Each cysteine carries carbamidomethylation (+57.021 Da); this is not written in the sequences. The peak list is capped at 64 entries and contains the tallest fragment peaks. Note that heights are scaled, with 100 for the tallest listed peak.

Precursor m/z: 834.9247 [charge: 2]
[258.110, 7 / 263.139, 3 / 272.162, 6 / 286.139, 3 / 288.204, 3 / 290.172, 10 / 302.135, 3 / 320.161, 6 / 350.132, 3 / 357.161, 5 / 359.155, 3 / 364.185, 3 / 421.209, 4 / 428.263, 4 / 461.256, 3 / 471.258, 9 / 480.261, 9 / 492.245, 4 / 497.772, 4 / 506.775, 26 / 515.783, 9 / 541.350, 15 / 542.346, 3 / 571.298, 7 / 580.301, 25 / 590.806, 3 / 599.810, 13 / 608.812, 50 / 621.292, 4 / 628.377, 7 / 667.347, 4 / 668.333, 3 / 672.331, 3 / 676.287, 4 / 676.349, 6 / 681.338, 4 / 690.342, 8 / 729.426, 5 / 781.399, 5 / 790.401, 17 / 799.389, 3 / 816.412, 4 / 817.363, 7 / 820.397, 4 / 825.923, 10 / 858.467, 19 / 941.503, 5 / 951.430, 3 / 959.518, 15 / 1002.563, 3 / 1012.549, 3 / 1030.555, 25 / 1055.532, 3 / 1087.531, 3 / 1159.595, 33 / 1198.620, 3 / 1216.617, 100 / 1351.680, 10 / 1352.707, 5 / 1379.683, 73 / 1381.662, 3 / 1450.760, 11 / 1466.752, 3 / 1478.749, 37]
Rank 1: RGTILSTETAEGYVTA - high, 99%
Intensity explained: 88% | Organism: Myxococcus xanthus | Measured neutral mass: 1667.835 Da | Cleavage: one end was not made by the enzyme | Stretches of unproven order: R1-I4
Peak annotations: b12 at 1216.62 | b13 at 1379.68 | b12^2 at 608.81 | b14 at 1478.75 | b11 at 1159.60 | b10-18^2 at 506.78 | b10 at 1030.56 | b11^2 at 580.30 | b8 at 858.47 | b15^2 at 790.40 | b9 at 959.52 | b5 at 541.35 | b12-18^2 at 599.81 | a14 at 1450.76 | y3 at 290.17 | a13 at 1351.68 | precursor-18^2 at 825.92 | b9-18^2 at 471.26 | b10^2 at 515.78 | b9^2 at 480.26 | b13^2 at 690.34 | b11-18^2 at 571.30 | int AEG at 258.11 | b6 at 628.38 | int GYV at 320.16 | y3-18 at 272.16 | b9-18 at 941.50 | b7 at 729.43 | b15-18^2 at 781.40 | int GYVT at 421.21 | b13-18^2 at 681.34 | b4 at 428.26 | y6-18 at 621.29 | y5-18 at 492.25 | a10 at 1002.56 | int TAEG at 359.16 | int EGY at 350.13 | int YV at 263.14 | int YVT at 364.19 | int ETA at 302.14 | b10-18 at 1012.55

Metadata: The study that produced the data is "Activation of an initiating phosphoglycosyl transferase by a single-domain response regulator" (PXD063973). The sample was taken from Myxococcus xanthus DK 1622. Sample conditions: strain: DK1622 background; material: cells. Proteins were proteolysed with trypsin. MS/MS on Orbitrap Exploris 480, fragmentation by HCD.